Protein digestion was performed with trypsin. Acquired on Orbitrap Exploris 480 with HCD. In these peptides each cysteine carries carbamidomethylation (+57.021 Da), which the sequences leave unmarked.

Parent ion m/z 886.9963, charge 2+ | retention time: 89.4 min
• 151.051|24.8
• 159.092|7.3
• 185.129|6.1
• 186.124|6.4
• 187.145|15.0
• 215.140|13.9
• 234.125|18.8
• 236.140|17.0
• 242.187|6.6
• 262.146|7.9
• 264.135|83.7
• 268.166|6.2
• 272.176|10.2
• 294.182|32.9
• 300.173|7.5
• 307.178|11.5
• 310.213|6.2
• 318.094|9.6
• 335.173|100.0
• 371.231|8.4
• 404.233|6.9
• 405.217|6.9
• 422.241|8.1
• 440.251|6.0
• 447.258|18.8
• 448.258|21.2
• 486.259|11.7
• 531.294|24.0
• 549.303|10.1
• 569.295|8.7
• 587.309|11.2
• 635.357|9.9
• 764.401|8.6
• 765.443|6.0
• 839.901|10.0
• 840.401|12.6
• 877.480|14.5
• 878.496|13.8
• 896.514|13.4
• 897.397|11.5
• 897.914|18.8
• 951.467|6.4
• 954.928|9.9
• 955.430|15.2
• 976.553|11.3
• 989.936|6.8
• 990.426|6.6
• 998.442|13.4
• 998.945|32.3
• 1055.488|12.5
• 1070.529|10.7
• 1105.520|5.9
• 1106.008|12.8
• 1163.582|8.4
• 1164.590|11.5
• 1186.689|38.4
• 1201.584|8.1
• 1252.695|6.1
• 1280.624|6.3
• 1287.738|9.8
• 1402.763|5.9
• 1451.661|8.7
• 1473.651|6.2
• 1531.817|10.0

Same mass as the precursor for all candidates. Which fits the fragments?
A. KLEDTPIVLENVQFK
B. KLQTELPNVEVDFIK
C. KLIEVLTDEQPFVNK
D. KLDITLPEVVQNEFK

A - KLEDTPIVLENVQFK. How many b and y ions match? 16 for A, 2 for B, 2 for C and 4 for D.

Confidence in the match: confident, 99%
Assignments:
ion	m/z
b2	242.187
y2	294.182
internal PIV	310.213
b3	371.231
y3-H2O	404.233
y3-NH3	405.217
y3	422.241
b8-NH3^2+	440.251
b4	486.259
b5-H2O	569.295
b5	587.309
y5	635.357
y6	764.401
y7	877.480
prec-NH3^2+	878.496
b8	896.514
y8	976.553
y10	1186.689
b11	1252.695
y11	1287.738
y12	1402.763
y13	1531.817